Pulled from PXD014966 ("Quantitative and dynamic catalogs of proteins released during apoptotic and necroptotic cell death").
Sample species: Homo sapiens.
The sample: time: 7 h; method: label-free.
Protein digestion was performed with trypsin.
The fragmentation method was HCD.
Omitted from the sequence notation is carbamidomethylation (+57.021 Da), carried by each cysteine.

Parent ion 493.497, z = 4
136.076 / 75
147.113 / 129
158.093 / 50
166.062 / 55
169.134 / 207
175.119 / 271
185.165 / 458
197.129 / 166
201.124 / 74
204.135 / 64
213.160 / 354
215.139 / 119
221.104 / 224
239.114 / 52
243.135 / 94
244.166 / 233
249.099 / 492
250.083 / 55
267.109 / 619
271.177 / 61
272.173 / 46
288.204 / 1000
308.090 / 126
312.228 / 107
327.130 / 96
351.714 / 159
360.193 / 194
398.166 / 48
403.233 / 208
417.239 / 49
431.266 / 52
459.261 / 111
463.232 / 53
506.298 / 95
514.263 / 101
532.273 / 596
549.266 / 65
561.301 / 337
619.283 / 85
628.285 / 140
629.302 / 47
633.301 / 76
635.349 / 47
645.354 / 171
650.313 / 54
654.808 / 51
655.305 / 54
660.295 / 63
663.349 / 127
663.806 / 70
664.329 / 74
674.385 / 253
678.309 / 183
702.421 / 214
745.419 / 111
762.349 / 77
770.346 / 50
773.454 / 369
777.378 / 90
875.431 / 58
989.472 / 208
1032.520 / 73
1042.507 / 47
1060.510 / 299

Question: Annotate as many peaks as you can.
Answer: y1 +R 175.12 | y2 +L 288.20 | y3 +D 403.23 | y4 +E 532.27 | y5 +L 645.35 | y9 1042.51 | b2 +EH 267.11 | b4 +PV 463.23 | b11++ 628.29 | b12++ +A 663.81 | y1-NH3 158.09 | y2-NH3 271.18 | y4-H2O 514.26 | b2-H2O 249.10 | b11-H2O++ 619.28 | b12-H2O++ 654.81 | b12-NH3++ 655.31 | a2 239.11 | int. PDN 327.13 | int. PDNA 398.17 | int. PVIESH 663.35

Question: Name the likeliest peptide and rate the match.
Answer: EHPVIESHPDNALEDLR
Reliability: almost certain
Likely interfering peptide: LVVLGSGGVGK (2+, m/z 493.31): y1 147.11 | y2 204.14 | b2 213.16 | b3 312.23 | y7 561.30 | y8 674.39 | y9 773.45